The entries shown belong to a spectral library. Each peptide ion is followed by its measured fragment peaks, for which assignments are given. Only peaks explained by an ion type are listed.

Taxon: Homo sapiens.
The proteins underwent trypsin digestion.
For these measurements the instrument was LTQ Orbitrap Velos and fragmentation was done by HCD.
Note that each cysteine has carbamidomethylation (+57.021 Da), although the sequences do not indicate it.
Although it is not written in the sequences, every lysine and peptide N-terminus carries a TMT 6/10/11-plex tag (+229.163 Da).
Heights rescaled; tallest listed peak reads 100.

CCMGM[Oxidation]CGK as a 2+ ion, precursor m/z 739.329
230.17 100 intact tag
362.21 24 a1+
376.28 12 y1+
390.20 29 b1+
433.30 31 y2+
522.24 20 a2+
550.23 22 b2+
593.33 21 y3+
653.28 9 a3+
676.36 6 y4-CH4SO+
681.27 11 b3+
707.33 25 precursor-CH4SO++
733.39 14 y5-CH4SO+
821.33 10 b5-CH4SO+
864.43 8 y6-CH4SO+
1024.46 8 y7-CH4SO+
Estimated confidence: very likely
Next best: CCM[Oxidation]GMCGK | long shot

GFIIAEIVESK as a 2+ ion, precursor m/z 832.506
120.08 8 imm. F
201.09 7 AE internal
230.17 93 intact tag
259.20 10 a1+
287.19 40 b1+
314.17 14 IAE internal
376.28 25 y1+
406.27 55 a2+
427.26 4 IIAE internal
434.26 100 b2+
463.31 32 y2+
519.35 36 a3+
547.34 78 b3+
592.35 23 y3+
632.43 9 a4+
660.43 45 b4+
691.42 19 y4+
731.47 32 b5+
804.50 11 y5+
860.51 55 b6+
933.54 8 y6+
973.59 14 b7+
1004.58 13 y7+
1072.66 5 b8+
1117.67 6 y8+
Estimated confidence: near certain